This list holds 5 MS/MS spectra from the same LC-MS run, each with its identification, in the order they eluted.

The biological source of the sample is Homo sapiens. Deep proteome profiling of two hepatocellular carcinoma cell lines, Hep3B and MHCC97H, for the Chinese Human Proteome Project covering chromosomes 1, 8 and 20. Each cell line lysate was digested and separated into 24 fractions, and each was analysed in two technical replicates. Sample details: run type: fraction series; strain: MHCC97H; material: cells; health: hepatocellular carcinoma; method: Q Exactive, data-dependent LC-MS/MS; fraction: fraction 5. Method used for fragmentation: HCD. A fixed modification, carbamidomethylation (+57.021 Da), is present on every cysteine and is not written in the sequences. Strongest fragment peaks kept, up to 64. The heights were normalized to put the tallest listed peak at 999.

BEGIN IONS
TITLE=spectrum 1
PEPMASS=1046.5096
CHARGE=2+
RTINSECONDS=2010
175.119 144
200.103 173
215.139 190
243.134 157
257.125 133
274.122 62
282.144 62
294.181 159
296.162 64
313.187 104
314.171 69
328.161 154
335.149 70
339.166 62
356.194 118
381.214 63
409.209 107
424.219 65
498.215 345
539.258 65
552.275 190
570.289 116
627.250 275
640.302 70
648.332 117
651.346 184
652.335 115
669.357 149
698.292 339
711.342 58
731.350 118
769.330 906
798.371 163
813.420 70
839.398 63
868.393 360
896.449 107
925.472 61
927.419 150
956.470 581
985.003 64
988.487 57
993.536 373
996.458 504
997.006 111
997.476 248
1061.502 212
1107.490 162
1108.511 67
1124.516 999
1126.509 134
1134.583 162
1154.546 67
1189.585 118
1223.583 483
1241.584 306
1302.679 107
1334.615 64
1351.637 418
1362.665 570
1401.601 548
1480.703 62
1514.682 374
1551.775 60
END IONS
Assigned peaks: y1 +R (175.12) | y2 +C (335.15) | y3 +Y (498.22) | y4 +E (627.25) | y5 +A (698.29) | y6 +A (769.33) | y7 +V (868.39) | y8 +Q (996.46) | y9 +Q (1124.52) | y10 +V (1223.58) | y11 +Q (1351.64) | y9-NH3 (1107.49) | y11-NH3 (1334.62) | y12-H2O(2+) (731.35) | internal AQ (200.10) | internal EL-CO (215.14) | internal EL (243.13) | internal QQ (257.13) | internal ELA-H2O (296.16) | internal LAQ (313.19) | internal ELA (314.17) | internal AQQ (328.16) | internal QQV (356.19)
Possible peptides:
- [+42.0106]-TRELAQQVQQVAAEYCR | 0.90
Monoisotopic mass: 2091.0167 Da; Backbone bonds with an ion: 11 of 16

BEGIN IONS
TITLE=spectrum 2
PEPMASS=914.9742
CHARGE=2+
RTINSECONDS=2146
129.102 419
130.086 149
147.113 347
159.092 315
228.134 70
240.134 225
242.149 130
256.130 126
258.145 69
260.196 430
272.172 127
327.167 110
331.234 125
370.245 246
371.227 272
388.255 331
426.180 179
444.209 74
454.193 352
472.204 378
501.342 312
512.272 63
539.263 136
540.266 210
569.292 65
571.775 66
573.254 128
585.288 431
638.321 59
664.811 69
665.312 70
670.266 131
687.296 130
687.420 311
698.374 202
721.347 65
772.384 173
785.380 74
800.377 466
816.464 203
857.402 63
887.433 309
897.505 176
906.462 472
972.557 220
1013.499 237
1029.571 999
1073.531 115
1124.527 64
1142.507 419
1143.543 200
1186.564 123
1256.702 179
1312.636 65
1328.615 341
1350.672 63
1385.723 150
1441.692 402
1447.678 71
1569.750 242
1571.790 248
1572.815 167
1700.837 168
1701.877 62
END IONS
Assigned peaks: y1 +K (147.11) | y2 +I (260.20) | y3 +Q (388.26) | y4 +L (501.34) | y5 +W (687.42) | y6 +E (816.46) | y8 +GV (972.56) | y9 +G (1029.57) | y11 +NI (1256.70) | y12 +E (1385.72) | y14 +GE (1571.79) | y15 +E (1700.84) | b2 +KE (258.15) | b4 +GE (444.21) | b5 +E (573.25) | b6 +N (687.30) | b7 +I (800.38) | b8 +G (857.40) | b10 +GV (1013.50) | b11(2+) +E (571.78) | b12 +W (1328.62) | b12(2+) (664.81) | b13 +L (1441.69) | b13(2+) (721.35) | b14 +Q (1569.75) | b14(2+) (785.38) | y1-H2O (129.10) | y1-NH3 (130.09) | y3-H2O (370.25) | y3-NH3 (371.23) | b2-H2O (240.13) | b6-NH3 (670.27) | b11-H2O (1124.53) | a7 (772.38) | precursor-NH3(2+) (906.46) | internal NI (228.13) | internal LQ (242.15) | imm W (159.09) | b12(2+) 13C (665.31)
Possible peptides:
- KEGEENIGGVEWLQIK | 0.99
Monoisotopic mass: 1827.9367 Da; Backbone bonds with an ion: 13 of 15

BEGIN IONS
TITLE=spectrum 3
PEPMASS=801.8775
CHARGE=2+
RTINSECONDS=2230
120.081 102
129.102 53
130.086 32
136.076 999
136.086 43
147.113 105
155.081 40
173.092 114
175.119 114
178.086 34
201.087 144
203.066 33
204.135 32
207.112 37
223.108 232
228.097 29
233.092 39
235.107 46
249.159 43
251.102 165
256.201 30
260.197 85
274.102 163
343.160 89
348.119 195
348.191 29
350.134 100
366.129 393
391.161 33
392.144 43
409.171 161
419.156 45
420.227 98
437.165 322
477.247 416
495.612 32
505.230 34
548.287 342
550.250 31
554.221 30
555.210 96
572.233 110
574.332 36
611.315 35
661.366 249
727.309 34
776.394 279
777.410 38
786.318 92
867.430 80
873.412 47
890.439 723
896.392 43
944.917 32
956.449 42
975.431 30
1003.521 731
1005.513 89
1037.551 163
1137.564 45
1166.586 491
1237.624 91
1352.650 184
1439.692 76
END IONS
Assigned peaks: y1 +K (147.11) | y2 +I (260.20) | y3 +C (420.23) | y4 +G (477.25) | y5 +A (548.29) | y6 +L (661.37) | y7 +D (776.39) | y8 +N (890.44) | y9 +L (1003.52) | y10 +Y (1166.59) | y11 +A (1237.62) | y12 +N[+0.9840] (1352.65) | y13 +S (1439.69) | b2 +YS (251.10) | b3 +N[+0.9840] (366.13) | b4 +A (437.17) | y1-H2O (129.10) | y1-NH3 (130.09) | y8-NH3 (873.41) | b2-H2O (233.09) | b3-H2O (348.12) | b4-H2O (419.16) | a2 (223.11) | a4 (409.17) | internal SN[+0.9840] (203.07) | internal AY-CO (207.11) | internal AY (235.11) | internal SN[+0.9840]A (274.10) | internal LND (343.16) | internal AYL (348.19) | internal N[+0.9840]AY (350.13) | imm Y (136.08)
Possible peptides:
- YSN[+0.9840]AYLNDLAGCIK | 0.99
Monoisotopic mass: 1601.7396 Da; Backbone bonds with an ion: 13 of 13

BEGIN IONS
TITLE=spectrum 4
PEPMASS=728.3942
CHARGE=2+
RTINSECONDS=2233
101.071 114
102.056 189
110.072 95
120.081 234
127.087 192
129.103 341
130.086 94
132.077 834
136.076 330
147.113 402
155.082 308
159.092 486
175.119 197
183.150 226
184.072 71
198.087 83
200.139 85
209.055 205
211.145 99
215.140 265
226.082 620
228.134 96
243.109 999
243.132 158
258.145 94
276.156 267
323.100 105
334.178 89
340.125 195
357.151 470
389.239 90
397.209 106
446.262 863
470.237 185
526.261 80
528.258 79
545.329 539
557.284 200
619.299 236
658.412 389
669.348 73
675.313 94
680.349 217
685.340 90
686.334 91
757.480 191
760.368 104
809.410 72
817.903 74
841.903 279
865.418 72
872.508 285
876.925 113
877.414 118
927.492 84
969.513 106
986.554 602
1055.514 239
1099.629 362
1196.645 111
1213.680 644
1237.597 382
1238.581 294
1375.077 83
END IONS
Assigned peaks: y1 +K (147.11) | y2 +E (276.16) | y3 +L (389.24) | y4 +G (446.26) | y5 +V (545.33) | y6 +L (658.41) | y7 +V (757.48) | y8 +D (872.51) | y9 +N (986.55) | y10 +L (1099.63) | y11 +N (1213.68) | b2 +NQ (243.11) | b3 +N (357.15) | b4 +L (470.24) | y1-H2O (129.10) | y1-NH3 (130.09) | y2-H2O (258.15) | y9-NH3 (969.51) | y11-NH3 (1196.65) | b2-NH3 (226.08) | b3-NH3 (340.13) | internal NL-CO (200.14) | internal LE-CO (215.14) | internal NL (228.13) | internal LE (243.13) | imm Q (101.07) | imm E (102.06)
Possible peptides:
- NQNLNDVLVGLEK | 0.99
Monoisotopic mass: 1454.7729 Da; Backbone bonds with an ion: 11 of 12

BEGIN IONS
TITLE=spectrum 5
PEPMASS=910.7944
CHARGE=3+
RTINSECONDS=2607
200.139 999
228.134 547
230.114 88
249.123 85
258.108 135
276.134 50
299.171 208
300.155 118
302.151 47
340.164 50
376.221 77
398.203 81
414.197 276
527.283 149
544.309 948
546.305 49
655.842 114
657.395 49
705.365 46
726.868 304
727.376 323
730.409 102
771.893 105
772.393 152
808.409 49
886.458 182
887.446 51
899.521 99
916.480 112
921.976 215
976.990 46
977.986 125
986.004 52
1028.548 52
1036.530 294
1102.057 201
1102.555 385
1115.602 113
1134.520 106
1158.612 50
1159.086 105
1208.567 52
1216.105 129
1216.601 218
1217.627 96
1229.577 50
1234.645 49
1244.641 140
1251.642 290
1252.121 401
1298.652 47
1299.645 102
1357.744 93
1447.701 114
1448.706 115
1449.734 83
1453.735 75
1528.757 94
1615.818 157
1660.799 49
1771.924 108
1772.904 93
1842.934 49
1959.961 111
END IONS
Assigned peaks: y3 +TQK (376.22) | y5 +PA (544.31) | y6 +I (657.40) | y8 +NK (899.52) | y10 +SE (1115.60) | y11 +E (1244.64) | y12 +L (1357.74) | y14 +EE (1615.82) | y14(2+) (808.41) | y16 +GV (1771.92) | y16(2+) (886.46) | y17 +A (1842.93) | y17(2+) (921.98) | y18(2+) +Q (986.00) | y19(2+) +T (1036.53) | y20(2+) +M (1102.06) | y21(2+) +L (1158.61) | y22(2+) +D (1216.11) | y23(2+) +A (1251.64) | b2 +NI (228.13) | b3 +A (299.17) | b4 +D (414.20) | b5 +L (527.28) | b8 +MTQ (887.45) | y18-H2O(2+) (976.99) | y24-NH3(2+) (1299.65) | a2 (200.14) | internal TQ (230.11) | internal IAD (300.16) | internal PATQ (398.20) | y20(2+) 13C (1102.56) | y22(2+) 13C (1216.60)
Possible peptides:
- NIADLMTQAGVEELESENKIPATQK selected as M+1 | 0.90
Monoisotopic mass: 2728.3589 Da; Backbone bonds with an ion: 16 of 24